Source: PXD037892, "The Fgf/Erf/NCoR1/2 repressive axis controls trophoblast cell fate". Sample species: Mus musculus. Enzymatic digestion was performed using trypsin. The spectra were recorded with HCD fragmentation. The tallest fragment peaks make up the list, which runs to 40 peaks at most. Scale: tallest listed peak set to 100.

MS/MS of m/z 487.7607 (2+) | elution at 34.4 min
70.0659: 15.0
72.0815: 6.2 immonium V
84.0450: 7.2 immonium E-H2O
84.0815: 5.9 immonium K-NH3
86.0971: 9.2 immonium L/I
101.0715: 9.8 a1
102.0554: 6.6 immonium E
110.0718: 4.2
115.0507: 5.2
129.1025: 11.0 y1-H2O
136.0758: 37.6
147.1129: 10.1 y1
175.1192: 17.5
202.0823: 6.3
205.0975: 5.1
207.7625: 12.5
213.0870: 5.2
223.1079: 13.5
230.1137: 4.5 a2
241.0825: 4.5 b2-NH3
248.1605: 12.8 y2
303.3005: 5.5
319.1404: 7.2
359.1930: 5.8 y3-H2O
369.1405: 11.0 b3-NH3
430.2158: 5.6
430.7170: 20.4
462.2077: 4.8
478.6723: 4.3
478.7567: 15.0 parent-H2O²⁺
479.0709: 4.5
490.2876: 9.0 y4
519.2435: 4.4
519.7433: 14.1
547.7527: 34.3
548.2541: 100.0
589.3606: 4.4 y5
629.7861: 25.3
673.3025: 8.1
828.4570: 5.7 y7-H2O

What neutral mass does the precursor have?
973.507 Da, found by subtracting 1.00728 from the m/z and multiplying the difference by 2.

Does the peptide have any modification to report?
No, none to report.

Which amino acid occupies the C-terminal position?
K (lysine).

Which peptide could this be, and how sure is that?
QEQVLETK
Chance of being right: 0.98

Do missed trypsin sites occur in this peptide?
Zero missed sites.

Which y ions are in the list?
y1, y2, y4 and y5.

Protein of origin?
DNA topoisomerase 2-binding protein 1 (Topbp1, Q6ZQF0), residues 747 to 754.

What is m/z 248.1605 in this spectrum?
The ion observed at m/z 248.1605 is y2. It represents the last 2 residues (TK), charge 1+.